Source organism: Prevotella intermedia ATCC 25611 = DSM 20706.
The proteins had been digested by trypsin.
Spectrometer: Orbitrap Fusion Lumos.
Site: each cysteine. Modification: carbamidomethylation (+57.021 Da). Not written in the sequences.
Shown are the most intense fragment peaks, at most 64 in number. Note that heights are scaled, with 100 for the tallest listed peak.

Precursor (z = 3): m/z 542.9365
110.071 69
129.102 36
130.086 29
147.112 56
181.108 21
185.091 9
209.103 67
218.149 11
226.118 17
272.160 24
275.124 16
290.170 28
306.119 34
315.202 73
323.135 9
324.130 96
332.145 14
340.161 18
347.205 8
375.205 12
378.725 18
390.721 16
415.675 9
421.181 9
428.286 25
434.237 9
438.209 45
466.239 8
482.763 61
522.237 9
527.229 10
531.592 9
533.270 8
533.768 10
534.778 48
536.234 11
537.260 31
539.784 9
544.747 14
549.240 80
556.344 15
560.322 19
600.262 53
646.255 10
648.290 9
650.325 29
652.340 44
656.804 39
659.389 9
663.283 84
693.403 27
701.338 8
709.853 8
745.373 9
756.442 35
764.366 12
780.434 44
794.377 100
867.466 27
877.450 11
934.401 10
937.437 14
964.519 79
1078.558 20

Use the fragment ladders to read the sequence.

With m/z 542.9365 and charge 3+, the precursor has a neutral mass of 1625.788 Da.

Take water plus a proton (19.018) as the start and read the y series from the C-terminus:
y1 147.112: +128.094 = K
y2 218.149: +71.037 = A
y3 315.202: +97.053 = P
y4 428.286: +113.084 = L/I
y5 556.344: +128.058 = Q
y6 693.403: +137.059 = H
y7 780.434: +87.031 = S
y8 867.466: +87.032 = S
y9 964.519: +97.053 = P
y10 1078.558: +114.039 = N
Remaining mass between the last y ion and MH+: 548.24 = a gap, left open

b series, N-terminal end first, starting from the mass of a proton (1.007):
b2 209.103: +208.096 = a gap, perhaps A + H
b3 324.130: +115.027 = D
b4 421.181: +97.051 = P
b5 549.240: +128.059 = Q
b6 663.283: +114.043 = N
b 934.401: +271.118 = a gap, perhaps D + R

The steps fix [208.096]DPQNPSSHQLPAK, where a mass stands for residues that they leave open. L is written for L/I.

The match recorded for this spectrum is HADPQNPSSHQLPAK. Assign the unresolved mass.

208.096 = HA (calculated 208.096)
Calculated mass 1625.791 Da; observed 1625.788 Da.

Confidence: confident
What each peak is: 110.071 -> imm H; 129.102 -> y1-18; 130.086 -> y1-17; 147.112 -> y1; 181.108 -> a2; 185.091 -> int(PS); 209.103 -> b2; 218.149 -> y2; 226.118 -> int(PQ); 275.124 -> b5^2; 306.119 -> b3-18; 315.202 -> y3; 324.130 -> b3; 332.145 -> b6^2; 340.161 -> int(PQN); 347.205 -> y6^2; 390.721 -> y7^2; 415.675 -> b8-17^2; 421.181 -> b4; 428.286 -> y4; 434.237 -> y8^2; 466.239 -> int(SHQL); 482.763 -> y9^2; 527.229 -> b10-18^2; 536.234 -> b10^2; 537.260 -> parent-17^3; 539.784 -> y10^2; 549.240 -> b5; 556.344 -> y5; 600.262 -> b11^2; 646.255 -> b6-17; 648.290 -> b12-17^2; 650.325 -> int(PSSHQL); 652.340 -> y12^2; 656.804 -> b12^2; 663.283 -> b6; 693.403 -> y6; 701.338 -> y13-17^2; 709.853 -> y13^2; 745.373 -> y14^2; 780.434 -> y7; 867.466 -> y8; 934.401 -> b9; 964.519 -> y9; 1078.558 -> y10
Probable second peptide in the scan: EGGSPVGKPMK/2 at m/z 543.78, with 375.205 -> y3; 560.322 -> y5; 659.389 -> y6; 756.442 -> y7